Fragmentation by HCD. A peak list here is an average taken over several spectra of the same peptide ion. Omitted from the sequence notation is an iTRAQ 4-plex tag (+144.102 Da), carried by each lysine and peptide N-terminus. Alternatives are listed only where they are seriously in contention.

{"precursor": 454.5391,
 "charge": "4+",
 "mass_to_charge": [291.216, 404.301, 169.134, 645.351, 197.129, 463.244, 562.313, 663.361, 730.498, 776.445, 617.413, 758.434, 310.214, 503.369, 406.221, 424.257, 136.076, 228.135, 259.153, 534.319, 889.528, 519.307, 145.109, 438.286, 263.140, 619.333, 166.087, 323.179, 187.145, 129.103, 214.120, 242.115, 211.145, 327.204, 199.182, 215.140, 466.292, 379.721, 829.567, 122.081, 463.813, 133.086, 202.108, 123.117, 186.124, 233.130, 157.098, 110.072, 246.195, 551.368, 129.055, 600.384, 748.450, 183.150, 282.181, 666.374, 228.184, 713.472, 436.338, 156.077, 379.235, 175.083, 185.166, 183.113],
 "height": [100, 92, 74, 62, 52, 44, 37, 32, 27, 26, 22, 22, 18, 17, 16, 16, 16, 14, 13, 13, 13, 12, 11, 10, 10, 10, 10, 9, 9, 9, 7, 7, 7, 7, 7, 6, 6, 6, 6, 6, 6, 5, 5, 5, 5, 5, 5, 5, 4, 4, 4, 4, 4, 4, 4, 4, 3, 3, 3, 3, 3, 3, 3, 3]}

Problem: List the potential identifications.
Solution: NFGVTLIPVLNVLK, probability 0.99

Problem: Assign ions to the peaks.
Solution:
- 291.216: y1
- 404.301: y2
- 503.369: y3
- 617.413: y4
- 730.498: y5
- 829.567: y6
- 463.813: y7++
- 259.153: b1
- 406.221: b2
- 463.244: b3
- 562.313: b4
- 663.361: b5
- 776.445: b6
- 889.528: b7
- 600.384: y4-NH3
- 713.472: y5-NH3
- 645.351: b5-H2O
- 758.434: b6-H2O
- 534.319: a4
- 748.450: a6
- 129.103: int GV-CO
- 157.098: int GV
- 169.134: int PV-CO
- 183.150: int IP-CO
- 186.124: int NV-CO
- 187.145: int TL-CO
- 197.129: int PV
- 211.145: int IP
- 214.120: int NV
- 215.140: int TL
- 228.135: int LN
- 310.214: int IPV
- 327.204: int VLN
- 424.257: int PVLN
- 145.109: intact tag

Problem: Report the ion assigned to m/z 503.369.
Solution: Ion y3 is the peak at m/z 503.369: the last 3 residues (VLK), charge 1+.

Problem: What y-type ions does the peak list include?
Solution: y1, y2, y3, y4, y5, y6 and y7.